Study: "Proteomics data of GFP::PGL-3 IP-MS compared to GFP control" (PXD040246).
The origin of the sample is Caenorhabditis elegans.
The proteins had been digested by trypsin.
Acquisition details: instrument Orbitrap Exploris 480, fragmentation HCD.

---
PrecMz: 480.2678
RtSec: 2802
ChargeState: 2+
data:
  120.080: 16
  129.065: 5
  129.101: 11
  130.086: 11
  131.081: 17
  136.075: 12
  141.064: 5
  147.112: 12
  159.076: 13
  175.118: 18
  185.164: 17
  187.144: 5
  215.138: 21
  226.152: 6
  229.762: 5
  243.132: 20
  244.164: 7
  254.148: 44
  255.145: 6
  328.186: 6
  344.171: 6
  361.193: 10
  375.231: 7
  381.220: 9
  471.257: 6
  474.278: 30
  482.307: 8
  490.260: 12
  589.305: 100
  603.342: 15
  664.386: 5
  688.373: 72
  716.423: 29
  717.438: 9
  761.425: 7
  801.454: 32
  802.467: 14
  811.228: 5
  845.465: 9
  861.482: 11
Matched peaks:
mz,ion
175.118,y1 +R
361.193,y2 +W
474.278,y3 +I
589.305,y4 +D
688.373,y5 +V
801.454,y6 +L
159.076,b2 +GT
344.171,y2-NH3
141.064,b2-H2O
254.148,b3-H2O
131.081,a2
244.164,a3
471.257,prec-H2O^2+
187.144,internal TL-CO
215.138,internal TL
328.186,internal LVD
Match: GTLVDIWR
ID confidence: 99%
Modified residues: none
Chemical formula: C44H70N12O12
Explained intensity: 60%
Backbone bonds with an ion: 6 of 7
From protein: Phosphatidylinositol-3,5-bisphosphate 3-phosphatase MTMR3 (mtm-3, Q22712)
Position in protein: 584-591
Protein's organism: Caenorhabditis elegans
Observed mass: 958.521 Da